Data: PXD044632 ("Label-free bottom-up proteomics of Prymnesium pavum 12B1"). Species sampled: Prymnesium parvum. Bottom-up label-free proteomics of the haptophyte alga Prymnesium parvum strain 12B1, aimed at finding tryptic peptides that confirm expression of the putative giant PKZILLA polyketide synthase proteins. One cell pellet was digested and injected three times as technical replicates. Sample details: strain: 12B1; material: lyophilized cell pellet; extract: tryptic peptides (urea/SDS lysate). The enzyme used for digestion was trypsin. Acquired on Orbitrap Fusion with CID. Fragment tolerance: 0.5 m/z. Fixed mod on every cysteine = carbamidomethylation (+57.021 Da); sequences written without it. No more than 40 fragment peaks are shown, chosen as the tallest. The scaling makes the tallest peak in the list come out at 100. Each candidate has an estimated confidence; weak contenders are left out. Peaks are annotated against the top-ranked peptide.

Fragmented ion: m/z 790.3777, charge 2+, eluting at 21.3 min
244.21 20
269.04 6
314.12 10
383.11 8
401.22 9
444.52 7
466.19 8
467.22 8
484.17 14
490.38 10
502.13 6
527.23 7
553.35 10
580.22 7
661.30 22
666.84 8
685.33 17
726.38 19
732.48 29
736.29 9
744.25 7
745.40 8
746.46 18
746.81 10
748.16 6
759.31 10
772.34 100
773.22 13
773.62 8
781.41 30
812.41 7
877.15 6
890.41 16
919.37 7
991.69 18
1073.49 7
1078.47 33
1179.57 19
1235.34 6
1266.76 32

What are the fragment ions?
244.21 y2; 661.30 y7; 732.48 y8; 890.41 y10; 991.69 y11; 1078.47 y12; 1179.57 y13; 1266.76 y14; 726.38 y17^2; 314.12 b5; 401.22 b6; 502.13 b7; 919.37 b12; 383.11 b6-H2O; 484.17 b7-H2O; 759.31 b10-H2O; 1073.49 b14-H2O; 781.41 p-H2O^2

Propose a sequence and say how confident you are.
GAGGASTSTSAAATSSAPK
Probability correct: 99%

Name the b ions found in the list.
b5, b6, b7 and b12.

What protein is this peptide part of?
WW domain-containing protein (AB1Y20_020299, A0AB34JUB1), residues 403 to 421.

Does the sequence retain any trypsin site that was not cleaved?
No site was missed.

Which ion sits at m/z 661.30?
The annotation at m/z 661.30 is y7, which stands for the last 7 residues (ATSSAPK), charge 1+.